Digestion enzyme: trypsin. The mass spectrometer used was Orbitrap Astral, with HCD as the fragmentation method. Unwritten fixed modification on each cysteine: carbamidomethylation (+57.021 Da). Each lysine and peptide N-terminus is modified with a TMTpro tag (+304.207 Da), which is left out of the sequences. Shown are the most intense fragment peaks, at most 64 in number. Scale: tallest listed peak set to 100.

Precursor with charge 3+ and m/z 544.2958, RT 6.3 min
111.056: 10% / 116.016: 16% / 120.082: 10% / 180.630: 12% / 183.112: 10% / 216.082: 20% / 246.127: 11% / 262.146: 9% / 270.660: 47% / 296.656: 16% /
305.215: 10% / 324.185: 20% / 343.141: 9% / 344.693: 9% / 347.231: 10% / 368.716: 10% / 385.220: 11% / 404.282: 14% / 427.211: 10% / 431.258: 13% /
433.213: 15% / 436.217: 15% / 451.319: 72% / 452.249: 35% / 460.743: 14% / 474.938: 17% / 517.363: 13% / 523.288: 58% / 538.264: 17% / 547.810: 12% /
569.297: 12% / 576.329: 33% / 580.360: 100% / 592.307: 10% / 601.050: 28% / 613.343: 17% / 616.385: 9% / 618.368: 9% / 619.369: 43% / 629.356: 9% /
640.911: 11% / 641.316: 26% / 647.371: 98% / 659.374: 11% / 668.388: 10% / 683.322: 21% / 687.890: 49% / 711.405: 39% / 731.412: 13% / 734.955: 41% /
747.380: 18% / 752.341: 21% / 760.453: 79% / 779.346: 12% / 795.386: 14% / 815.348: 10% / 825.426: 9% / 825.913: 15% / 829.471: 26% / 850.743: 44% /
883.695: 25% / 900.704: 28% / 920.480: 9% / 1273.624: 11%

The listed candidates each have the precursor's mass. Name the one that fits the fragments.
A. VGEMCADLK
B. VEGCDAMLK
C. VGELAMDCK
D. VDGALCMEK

Candidate D, VDGALCMEK. Series b and y, matched ions: 2 for A, 2 for B, 2 for C and 9 for D.

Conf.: 99%
Fragment assignments: 451.319 is y1, 580.360 is y2, 711.405 is y3, 436.217 is y4 2+, 404.282 is b1, 576.329 is b3, 647.371 is b4, 760.453 is b5, 920.480 is b6, 427.211 is y4-H2O 2+, 629.356 is b4-H2O, 619.369 is a4, 305.215 is cleaved tag